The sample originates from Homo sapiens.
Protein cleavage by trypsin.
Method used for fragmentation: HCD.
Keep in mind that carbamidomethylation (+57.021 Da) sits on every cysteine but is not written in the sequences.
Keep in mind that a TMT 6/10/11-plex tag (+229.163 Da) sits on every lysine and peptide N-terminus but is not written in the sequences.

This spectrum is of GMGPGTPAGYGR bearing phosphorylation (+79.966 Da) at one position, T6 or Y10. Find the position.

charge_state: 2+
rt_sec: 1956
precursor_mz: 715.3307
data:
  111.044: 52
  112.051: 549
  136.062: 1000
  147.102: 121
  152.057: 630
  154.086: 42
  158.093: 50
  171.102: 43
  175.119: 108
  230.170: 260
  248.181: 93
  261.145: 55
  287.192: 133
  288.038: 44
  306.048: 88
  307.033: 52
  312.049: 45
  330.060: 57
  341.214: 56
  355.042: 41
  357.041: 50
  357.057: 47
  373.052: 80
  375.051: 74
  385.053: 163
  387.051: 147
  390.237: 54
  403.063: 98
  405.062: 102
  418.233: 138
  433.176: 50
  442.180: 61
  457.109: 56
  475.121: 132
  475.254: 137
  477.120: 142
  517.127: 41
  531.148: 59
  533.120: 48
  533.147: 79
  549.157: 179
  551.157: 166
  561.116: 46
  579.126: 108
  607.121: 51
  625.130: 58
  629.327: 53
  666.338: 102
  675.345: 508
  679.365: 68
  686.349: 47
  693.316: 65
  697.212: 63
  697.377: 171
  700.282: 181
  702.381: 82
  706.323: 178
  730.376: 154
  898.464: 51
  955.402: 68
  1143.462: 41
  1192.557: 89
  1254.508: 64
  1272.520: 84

Y10 accounts for y6 at 700.282, b6 at 730.376 and b8 at 898.464, which T6 cannot do. Localized to Y10: GMGPGTPAGY[+79.9663]GR.

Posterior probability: 0.99
Annotated peaks:
158.093 → y1-NH3
175.119 → y1
230.170 → whole tag
287.192 → b1
390.237 → a2
418.233 → b2
475.254 → b3
629.327 → b5
666.338 → prec-H3PO4++
700.282 → y6
702.381 → a6
706.323 → prec-H2O++
730.376 → b6
898.464 → b8
955.402 → y9
1143.462 → y11